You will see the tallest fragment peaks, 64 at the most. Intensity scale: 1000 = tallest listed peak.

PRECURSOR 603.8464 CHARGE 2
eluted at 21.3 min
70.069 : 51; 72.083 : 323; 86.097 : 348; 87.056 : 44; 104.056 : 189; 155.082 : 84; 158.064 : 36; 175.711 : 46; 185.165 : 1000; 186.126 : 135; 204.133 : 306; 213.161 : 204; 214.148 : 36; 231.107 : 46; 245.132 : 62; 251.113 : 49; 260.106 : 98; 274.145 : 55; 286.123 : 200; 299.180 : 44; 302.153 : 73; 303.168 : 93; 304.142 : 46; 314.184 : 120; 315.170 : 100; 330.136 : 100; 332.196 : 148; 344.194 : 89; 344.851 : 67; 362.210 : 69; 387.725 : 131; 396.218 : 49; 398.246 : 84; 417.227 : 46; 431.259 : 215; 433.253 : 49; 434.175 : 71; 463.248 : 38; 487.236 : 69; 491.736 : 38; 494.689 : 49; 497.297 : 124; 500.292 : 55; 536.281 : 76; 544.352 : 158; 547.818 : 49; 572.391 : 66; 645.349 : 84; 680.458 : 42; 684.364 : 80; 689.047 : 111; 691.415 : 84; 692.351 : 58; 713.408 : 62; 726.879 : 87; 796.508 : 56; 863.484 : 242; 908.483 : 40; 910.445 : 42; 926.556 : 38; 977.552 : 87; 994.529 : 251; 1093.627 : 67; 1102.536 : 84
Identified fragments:
y2 +GK 204.133
y3 +Q 332.196
y4 +V 431.259
y5 +L 544.352
y6 +F 691.415
y8 +AT 863.484
y9 +M 994.529
y10 +V 1093.627
b2 +LV 213.161
b3 +M 344.194
y2-18 186.126
y3-18 314.184
y3-17 315.170
y7-18(2+) 387.725
b6-18 645.349
a2 185.165
int(VMA) 302.153
int(TFL) 362.210
int(LVQG) 398.246
imm. V 72.083
imm. L/I 86.097
Best hit: LVMATFLVQGK
ID confidence: 0.99
Elemental formula: C56H95N13O14S; Mass error: -4.9 ppm; Matched intensity: 59%; Bonds covered: 8 of 10; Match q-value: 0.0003; Source protein: Cilia- and flagella-associated protein 251-like isoform X1 (LOC113218548, A0A7M7MT41); Protein positions: 425-435; Protein's organism: Apis mellifera; Neutral mass: 1205.678 Da; Order not fixed by the main ion series: A4-T5, G10-K11

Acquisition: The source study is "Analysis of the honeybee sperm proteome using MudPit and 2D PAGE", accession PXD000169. Sample source (organism): Apis mellifera. Sample conditions: material: sperm; time: adult male, 2-3 weeks after emergence; method: MudPIT, strong cation exchange then C18, Agilent QTOF. The digesting enzyme was trypsin.